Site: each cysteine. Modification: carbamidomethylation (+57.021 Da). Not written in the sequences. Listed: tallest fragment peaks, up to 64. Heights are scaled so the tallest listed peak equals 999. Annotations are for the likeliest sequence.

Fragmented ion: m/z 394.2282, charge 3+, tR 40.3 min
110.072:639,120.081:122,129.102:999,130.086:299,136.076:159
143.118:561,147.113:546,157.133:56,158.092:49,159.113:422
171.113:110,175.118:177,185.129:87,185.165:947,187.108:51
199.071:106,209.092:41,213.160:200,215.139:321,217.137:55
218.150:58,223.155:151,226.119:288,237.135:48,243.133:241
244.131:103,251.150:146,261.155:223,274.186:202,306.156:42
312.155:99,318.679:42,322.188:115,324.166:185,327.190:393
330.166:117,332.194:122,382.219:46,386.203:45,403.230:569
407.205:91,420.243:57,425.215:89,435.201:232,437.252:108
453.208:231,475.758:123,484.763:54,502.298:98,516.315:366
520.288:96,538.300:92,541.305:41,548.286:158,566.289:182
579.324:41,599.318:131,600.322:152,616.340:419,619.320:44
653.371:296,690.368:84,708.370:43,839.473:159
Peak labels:
- H immonium, 110.072
- y1-H2O, 129.102
- y1-NH3, 130.086
- y1, 147.113
- int(IA-CO), 157.133
- int(SV-CO), 159.113
- int(IA), 185.129
- a2, 185.165
- int(SV), 187.108
- b2, 213.160
- int(LE-CO), 215.139
- int(HI-CO), 223.155
- int(VH), 237.135
- int(LE), 243.133
- y2-NH3, 244.131
- int(HI), 251.150
- y2, 261.155
- int(SVH-H2O), 306.156
- int(LES-H2O), 312.155
- y6-NH3++, 318.679
- int(HIA), 322.188
- int(SVH), 324.166
- y6++, 327.190
- int(LES), 330.166
- y3, 332.194
- y4-NH3, 386.203
- y4, 403.230
- y8++, 420.243
- int(SVHI), 437.252
- int(ESVH), 453.208
- y9-H2O++, 475.758
- y9++, 484.763
- y5, 516.315
- y10++, 541.305
- y6, 653.371
- y8, 839.473
Possible sequences:
  VLESVHIAANK (confident, 99%)
Modifications: none | Molecular formula: C52H89N15O16 | Calculated mass: 1179.6612 Da | Error: +1.4 ppm | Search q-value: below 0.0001 | Protein's organism: Solanum lycopersicum | Observed mass: 1179.663 Da

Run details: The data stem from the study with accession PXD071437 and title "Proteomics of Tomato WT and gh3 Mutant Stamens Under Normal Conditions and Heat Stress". The sample comes from Solanum lycopersicum. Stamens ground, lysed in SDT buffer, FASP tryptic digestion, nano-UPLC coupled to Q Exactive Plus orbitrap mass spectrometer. Recorded for this sample: strain: Micro-Tom; material: stamens from 10 mm floral buds. enzyme=trypsin.